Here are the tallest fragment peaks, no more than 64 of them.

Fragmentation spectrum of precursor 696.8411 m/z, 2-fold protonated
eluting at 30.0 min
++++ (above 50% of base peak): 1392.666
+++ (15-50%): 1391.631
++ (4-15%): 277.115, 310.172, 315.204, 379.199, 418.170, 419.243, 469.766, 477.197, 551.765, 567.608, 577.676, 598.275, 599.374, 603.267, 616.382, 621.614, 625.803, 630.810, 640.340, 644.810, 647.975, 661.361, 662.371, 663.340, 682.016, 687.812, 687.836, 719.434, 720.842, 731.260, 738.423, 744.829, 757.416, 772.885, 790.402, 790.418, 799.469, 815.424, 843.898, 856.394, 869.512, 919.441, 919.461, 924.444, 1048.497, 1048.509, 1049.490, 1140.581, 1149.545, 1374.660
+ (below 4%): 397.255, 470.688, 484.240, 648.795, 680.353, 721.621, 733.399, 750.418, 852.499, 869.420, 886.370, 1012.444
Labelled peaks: 1392.666 = parent, 919.461 = y7, 1149.545 = y9, 687.836 = parent-18^2+, 790.418 = y6, 630.810 = y10-17^2+, 661.361 = y5, 419.243 = y3, 603.267 = b5, 1048.497 = y8
ID: DKTEEEELIMR
Estimated confidence: very likely
Formula: C57H97N15O23S
Monoisotopic mass: 1391.6602 Da
Share of listed intensity explained: 36%
Cleavages seen: 6 of 10
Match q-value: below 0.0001
Protein match: Endoribonuclease YbeY (ybeY, A0A3M7LFG7)
Residues: 114-124
Species: Chryseobacterium nematophagum
Residues the ladder does not order: D1-K2, E7-L8, I9-R11

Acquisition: Species: Chryseobacterium nematophagum. The study asks how Rhs toxin complexes (RtnA, RtnB, RtnC) of Chryseobacterium nematophagum are secreted and whether secretion depends on the type IX secretion system. Culture supernatant proteins (secretomes) from wild type and a T9SS mutant were compared by label-free proteomics, three replicates each. Experimental condition: material: culture supernatant (secreted proteins); time: overnight culture; extract: TCA precipitation. Protease used: trypsin. Instrument | timsTOF HT.